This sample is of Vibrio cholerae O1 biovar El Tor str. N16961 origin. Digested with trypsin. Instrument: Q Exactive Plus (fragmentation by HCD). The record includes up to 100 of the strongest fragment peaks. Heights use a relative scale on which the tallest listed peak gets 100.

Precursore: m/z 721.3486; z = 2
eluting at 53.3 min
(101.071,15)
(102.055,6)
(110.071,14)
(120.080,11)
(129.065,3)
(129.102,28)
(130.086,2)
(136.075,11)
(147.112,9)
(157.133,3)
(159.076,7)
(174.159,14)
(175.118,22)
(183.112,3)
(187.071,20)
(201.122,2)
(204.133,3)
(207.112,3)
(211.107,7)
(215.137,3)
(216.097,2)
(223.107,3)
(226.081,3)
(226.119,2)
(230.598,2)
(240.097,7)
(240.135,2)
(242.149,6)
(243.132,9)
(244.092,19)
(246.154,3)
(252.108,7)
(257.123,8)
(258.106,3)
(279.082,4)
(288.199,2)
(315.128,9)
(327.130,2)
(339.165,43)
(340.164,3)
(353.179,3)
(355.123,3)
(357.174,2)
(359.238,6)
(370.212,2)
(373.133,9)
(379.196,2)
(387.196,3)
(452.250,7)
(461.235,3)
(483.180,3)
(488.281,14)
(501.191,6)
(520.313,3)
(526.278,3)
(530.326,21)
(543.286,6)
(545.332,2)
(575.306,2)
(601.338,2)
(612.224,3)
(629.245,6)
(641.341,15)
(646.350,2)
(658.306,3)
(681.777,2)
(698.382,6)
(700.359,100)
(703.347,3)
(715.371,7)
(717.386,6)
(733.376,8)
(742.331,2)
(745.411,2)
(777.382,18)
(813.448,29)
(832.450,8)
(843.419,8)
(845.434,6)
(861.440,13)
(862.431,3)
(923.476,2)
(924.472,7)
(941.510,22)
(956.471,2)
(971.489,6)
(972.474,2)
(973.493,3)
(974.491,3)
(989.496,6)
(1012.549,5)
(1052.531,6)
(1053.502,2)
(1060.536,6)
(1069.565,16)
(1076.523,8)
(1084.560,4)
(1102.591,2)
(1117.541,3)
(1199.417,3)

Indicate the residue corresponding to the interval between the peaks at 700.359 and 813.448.
The interval measures 113.089 and matches leucine or isoleucine (L/I), residue mass 113.084.

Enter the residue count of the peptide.
The peptide has 13 residues.

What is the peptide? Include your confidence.
DAGEQQLPDEALR (confidence 0.99)

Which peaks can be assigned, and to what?
700.359: y6; 813.448: y7; 175.118: y1; 941.510: y8; 187.071: b2; 244.092: b3; 1069.565: y9; 101.071: imm(Q); 488.281: y4; 373.133: b4; 315.128: internal GEQ; 924.472: y8-17; 240.097: internal AGE-18; 159.076: a2; 1052.531: y9-17; 359.238: y3; 501.191: b5; 102.055: imm(E); 629.245: b6; 483.180: b5-18; 355.123: b4-18; 226.081: b3-18; 612.224: b6-17; 258.106: internal AGE; 526.278: y9-18^2+; 742.331: b7; 288.199: y2; 216.097: a3

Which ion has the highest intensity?
m/z 700.359 = y6; the last 6 residues (PDEALR), charge 1+.